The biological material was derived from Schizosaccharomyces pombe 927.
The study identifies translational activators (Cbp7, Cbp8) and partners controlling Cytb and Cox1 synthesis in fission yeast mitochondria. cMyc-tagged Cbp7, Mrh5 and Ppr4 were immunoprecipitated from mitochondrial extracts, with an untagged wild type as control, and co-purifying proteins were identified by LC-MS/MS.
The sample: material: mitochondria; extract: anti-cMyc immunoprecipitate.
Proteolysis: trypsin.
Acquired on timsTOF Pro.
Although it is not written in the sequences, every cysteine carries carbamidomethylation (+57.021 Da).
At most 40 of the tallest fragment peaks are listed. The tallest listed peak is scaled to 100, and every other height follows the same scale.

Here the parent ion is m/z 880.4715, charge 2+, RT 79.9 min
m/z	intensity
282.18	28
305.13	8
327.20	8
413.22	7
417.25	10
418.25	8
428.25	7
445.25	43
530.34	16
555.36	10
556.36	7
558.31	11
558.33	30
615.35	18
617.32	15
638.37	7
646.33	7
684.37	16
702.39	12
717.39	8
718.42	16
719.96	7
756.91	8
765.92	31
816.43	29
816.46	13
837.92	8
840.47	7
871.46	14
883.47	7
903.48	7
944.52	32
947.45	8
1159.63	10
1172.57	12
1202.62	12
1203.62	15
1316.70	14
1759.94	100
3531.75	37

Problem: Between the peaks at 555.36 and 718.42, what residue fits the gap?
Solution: Taking the difference yields 163.06, in agreement with tyrosine (Y), residue mass 163.06.

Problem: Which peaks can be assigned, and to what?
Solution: y5 (555.36); y6 +Y (718.42); y8 +PE (944.52); y11 +GSN (1202.62); b3 +PAL (282.18); b4 +Y (445.25); b5 +L (558.33); b6 +G (615.35); b7 +S (702.39); b8 +N (816.43); b7-H2O (684.37); a4 (417.25); a5 (530.34); prec-H2O²⁺ (871.46); prec (1759.94); y11 M+1 (1203.62)

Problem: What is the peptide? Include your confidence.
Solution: {"PALYLGSNPEYGPIIR": "99%"}

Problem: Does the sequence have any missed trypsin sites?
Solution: None present.

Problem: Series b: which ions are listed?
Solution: b3, b4, b5, b6, b7 and b8.